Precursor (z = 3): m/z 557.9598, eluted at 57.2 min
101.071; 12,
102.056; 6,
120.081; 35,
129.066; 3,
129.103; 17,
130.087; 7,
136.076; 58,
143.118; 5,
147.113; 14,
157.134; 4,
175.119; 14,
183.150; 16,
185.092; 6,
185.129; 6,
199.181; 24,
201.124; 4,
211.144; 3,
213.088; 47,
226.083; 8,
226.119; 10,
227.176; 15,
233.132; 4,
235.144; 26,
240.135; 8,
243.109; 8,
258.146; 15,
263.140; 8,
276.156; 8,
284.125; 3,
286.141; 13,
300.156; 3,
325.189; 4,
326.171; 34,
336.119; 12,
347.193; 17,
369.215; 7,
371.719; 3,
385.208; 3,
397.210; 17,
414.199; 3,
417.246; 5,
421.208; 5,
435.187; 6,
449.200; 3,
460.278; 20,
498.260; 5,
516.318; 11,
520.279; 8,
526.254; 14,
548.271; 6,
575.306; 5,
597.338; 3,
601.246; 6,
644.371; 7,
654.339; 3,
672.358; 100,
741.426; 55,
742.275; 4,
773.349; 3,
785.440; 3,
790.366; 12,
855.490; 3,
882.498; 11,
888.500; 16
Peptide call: VYDGLQNPLPDLAEK (0.99)
Modifications: none; Molecular formula: C75H118N18O25; Precursor error: +3.6 ppm; Matched intensity: 55%; Cleavages seen: 11 of 14; From protein: V-type ATP synthase alpha chain (atpA, A0AA87NS60); Residues: 87-101; Residues the ladder does not order: V1-Y2, D3-G4, Q6-N7
Peaks accounted for: 672.358 [y6+]; 136.076 [immonium Y]; 326.171 [int LPD]; 235.144 [a2+]; 460.278 [y4+]; 129.103 [y1-H2O+]; 347.193 [y3+]; 397.210 [int PDLA]; 258.146 [y2-H2O+]; 147.113 [y1+]; 526.254 [int PDLAE]; 286.141 [int DGL]; 336.119 [int YDG]; 101.071 [immonium Q]; 882.498 [y8+]; 276.156 [y2+]; 520.279 [a5+]; 263.140 [b2+]; 130.087 [y1-NH3+]; 548.271 [b5+]; 435.187 [b4+]; 102.056 [immonium E]; 575.306 [y5+]; 325.189 [int NPL]; 773.349 [b7-NH3+]; 414.199 [int DGLQ]; 785.440 [y7+]; 300.156 [int DLA]
Likely interfering peptide: LLFPQVIER, charge 2, m/z 557.84; its peaks: 175.119 [y1+]; 227.176 [b2+]; 417.246 [y3+]; 516.318 [y4+]; 644.371 [y5+]; 741.426 [y6+]; 888.500 [y7+]

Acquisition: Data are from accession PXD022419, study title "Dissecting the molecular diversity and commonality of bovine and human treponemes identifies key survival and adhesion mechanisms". Cell pellets lysed in SDS/DTT with heating and sonication, FASP digestion with trypsin, desalted; nanoLC on a 50 cm C18 column with a 90 min gradient; Q Exactive data-dependent top-10 HCD. The sample: material: cell pellet. The digest was prepared with trypsin. These spectra were measured on Q Exactive.